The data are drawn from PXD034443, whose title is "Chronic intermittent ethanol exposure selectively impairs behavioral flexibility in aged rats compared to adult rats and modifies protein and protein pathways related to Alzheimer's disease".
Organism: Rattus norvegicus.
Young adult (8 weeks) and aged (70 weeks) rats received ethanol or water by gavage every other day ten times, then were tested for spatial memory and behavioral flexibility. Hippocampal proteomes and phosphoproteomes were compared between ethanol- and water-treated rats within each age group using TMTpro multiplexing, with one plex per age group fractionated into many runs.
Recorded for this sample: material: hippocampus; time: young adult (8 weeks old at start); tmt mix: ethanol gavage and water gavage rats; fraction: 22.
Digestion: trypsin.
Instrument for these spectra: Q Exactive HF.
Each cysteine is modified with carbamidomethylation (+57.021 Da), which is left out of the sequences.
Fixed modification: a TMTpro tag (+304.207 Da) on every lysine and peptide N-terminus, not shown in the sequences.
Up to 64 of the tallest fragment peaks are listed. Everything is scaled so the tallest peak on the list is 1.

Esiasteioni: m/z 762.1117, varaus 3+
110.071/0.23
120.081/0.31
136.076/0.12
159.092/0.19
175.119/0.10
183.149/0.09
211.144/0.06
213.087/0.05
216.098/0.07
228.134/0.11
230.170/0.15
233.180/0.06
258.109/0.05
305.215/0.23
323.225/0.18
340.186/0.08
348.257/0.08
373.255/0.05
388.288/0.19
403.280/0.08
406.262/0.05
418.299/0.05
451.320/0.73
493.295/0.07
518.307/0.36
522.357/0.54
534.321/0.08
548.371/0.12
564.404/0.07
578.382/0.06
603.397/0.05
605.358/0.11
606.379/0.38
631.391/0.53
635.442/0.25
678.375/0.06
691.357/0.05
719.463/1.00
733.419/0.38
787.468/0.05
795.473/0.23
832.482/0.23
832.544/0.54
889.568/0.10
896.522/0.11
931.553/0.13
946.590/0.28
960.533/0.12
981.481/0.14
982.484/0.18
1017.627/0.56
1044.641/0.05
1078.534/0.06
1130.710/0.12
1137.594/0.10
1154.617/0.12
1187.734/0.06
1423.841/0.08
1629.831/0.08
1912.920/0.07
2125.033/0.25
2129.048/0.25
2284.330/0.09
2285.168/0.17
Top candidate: TSILINALGSNTCLAK [99%]
Chemical formula: C87[13C]14H176N22[15N]4O30S; Monoisotopic mass: 2283.3117 Da; Explained intensity: 49%; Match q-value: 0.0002; Organism: Rattus norvegicus
Peak labels:
110.071/0.23 unassigned
120.081/0.31 unassigned
136.076/0.12 unassigned
159.092/0.19 unassigned
175.119/0.10 unassigned
183.149/0.09 unassigned
211.144/0.06 unassigned
213.087/0.05 unassigned
216.098/0.07 int(NT)
228.134/0.11 int(IN)
230.170/0.15 unassigned
233.180/0.06 unassigned
258.109/0.05 unassigned
305.215/0.23 tag ion
323.225/0.18 unassigned
340.186/0.08 unassigned
348.257/0.08 unassigned
373.255/0.05 unassigned
388.288/0.19 unassigned
403.280/0.08 unassigned
406.262/0.05 b1
418.299/0.05 unassigned
451.320/0.73 y1
493.295/0.07 b2
518.307/0.36 unassigned
522.357/0.54 y2
534.321/0.08 unassigned
548.371/0.12 unassigned
564.404/0.07 unassigned
578.382/0.06 a3
603.397/0.05 unassigned
605.358/0.11 unassigned
606.379/0.38 b3
631.391/0.53 unassigned
635.442/0.25 y3
678.375/0.06 unassigned
691.357/0.05 unassigned
719.463/1.00 b4
733.419/0.38 unassigned
787.468/0.05 unassigned
795.473/0.23 y4
832.482/0.23 unassigned
832.544/0.54 b5
889.568/0.10 unassigned
896.522/0.11 y5
931.553/0.13 unassigned
946.590/0.28 b6
960.533/0.12 unassigned
981.481/0.14 unassigned
982.484/0.18 unassigned
1017.627/0.56 b7
1044.641/0.05 unassigned
1078.534/0.06 unassigned
1130.710/0.12 b8
1137.594/0.10 y8-NH3
1154.617/0.12 y8
1187.734/0.06 b9
1423.841/0.08 unassigned
1629.831/0.08 unassigned
1912.920/0.07 unassigned
2125.033/0.25 unassigned
2129.048/0.25 unassigned
2284.330/0.09 p
2285.168/0.17 unassigned